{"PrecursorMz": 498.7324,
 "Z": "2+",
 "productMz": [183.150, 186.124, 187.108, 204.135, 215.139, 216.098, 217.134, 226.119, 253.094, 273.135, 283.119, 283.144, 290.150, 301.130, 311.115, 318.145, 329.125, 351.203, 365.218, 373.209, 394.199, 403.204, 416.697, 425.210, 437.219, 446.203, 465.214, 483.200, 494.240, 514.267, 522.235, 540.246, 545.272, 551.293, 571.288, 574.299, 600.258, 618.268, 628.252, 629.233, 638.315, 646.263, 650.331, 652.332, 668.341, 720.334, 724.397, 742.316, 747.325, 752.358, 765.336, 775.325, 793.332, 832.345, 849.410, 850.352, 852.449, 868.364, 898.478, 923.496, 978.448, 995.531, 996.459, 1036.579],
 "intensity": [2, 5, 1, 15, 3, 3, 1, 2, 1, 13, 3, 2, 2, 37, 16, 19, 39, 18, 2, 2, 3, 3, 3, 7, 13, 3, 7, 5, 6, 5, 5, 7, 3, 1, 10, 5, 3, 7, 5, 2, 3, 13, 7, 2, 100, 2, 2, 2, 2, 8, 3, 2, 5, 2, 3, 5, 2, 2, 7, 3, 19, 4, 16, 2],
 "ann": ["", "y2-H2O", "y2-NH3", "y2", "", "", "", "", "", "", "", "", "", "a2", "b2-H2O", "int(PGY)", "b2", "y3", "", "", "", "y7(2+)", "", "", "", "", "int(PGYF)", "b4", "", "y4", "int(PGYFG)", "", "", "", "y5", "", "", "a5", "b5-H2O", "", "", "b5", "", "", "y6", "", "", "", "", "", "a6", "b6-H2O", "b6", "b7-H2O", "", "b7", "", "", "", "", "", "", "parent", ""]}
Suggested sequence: [Formyl]-YHPGYFGK (confidence 85%)
Modified residues: formylation on the N-terminus
Molecular formula: C49H61N11O12
Error: +0.1 ppm
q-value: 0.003
From protein: Large ribosomal subunit protein uL15 (RPL28, P02406)
Neutral mass: 995.450 Da

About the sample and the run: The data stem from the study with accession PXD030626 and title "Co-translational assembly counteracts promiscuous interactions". The sample material stems from Saccharomyces cerevisiae. The sample: material: affinity pull-down eluate. For digestion, trypsin was used. The instrument was Orbitrap Fusion Lumos. Multiply charged fragments may be listed at their singly charged m/z, since the data were charge-deconvoluted.